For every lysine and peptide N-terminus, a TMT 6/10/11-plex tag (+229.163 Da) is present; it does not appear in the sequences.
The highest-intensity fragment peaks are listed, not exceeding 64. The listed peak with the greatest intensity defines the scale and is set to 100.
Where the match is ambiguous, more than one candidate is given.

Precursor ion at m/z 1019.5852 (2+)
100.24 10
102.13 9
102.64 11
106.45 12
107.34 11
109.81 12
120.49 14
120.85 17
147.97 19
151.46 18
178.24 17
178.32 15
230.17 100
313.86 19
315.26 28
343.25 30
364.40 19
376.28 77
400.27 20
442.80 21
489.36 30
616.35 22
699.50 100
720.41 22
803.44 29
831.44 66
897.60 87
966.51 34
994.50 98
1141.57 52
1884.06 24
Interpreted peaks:
y1 +K	376.28
y2 +L	489.36
y4 +PL	699.50
y6 +PT	897.60
b1 +L	343.25
b2 +G	400.27
b4 +SE	616.35
b6 +SQ	831.44
b7 +Y	994.50
b8 +F	1141.57
a1	315.26
a6	803.44
a7	966.51
tag ion	230.17
ID: LGSESQYFPTPLLK (0.99)
Modified residues: only the fixed ones
Matched intensity: 74%
Protein's organism: Canis lupus
Residues whose order the peaks leave open: S3-E4, S5-Q6, P9-T10, P11-L12

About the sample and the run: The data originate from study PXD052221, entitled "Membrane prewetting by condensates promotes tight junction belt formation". Derived from Canis lupus familiaris. Sample details: strain: MDCK-II. Digestion was done with trypsin. Spectra from Orbitrap Fusion Lumos.